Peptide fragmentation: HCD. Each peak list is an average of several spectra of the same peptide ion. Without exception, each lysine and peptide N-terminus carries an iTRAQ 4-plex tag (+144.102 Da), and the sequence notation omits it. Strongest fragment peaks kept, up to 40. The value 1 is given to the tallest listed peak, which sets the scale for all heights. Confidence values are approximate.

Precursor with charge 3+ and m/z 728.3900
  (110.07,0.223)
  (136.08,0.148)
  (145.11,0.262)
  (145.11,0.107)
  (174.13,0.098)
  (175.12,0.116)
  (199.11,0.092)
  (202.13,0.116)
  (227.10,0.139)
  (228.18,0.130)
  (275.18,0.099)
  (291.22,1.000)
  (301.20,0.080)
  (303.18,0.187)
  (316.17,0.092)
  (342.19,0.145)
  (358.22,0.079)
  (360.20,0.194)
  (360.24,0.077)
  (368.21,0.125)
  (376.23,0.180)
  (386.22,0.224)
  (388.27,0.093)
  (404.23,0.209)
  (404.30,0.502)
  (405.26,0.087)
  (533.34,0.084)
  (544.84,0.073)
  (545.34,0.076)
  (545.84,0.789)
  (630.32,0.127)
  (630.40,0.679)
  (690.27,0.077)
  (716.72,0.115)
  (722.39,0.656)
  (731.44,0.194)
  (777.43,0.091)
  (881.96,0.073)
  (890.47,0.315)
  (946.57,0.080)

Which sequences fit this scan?
GTTPESNFDSKTPEIK
Estimated confidence: 0.99

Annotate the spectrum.
intact tag 145.11
a1 174.13
int. TP 199.11
b1 202.13
int. PE 227.10
a2 275.18
y1 291.22
b2 303.18
int. SK 360.24
a3 376.23
b3-H2O 386.22
b3 404.23
y2 404.30
y3 533.34
y7^2+ 545.84
b5 630.32
y4 630.40
int. PESNFD 690.27
precursor-H2O^3+ 722.39
y5 731.44
y11^2+ 777.43
y13^2+ 890.47

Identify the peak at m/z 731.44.
mz=731.44; ion=y5; description=the last 5 residues (TPEIK), charge 1+

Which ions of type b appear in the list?
b1, b2, b3 and b5.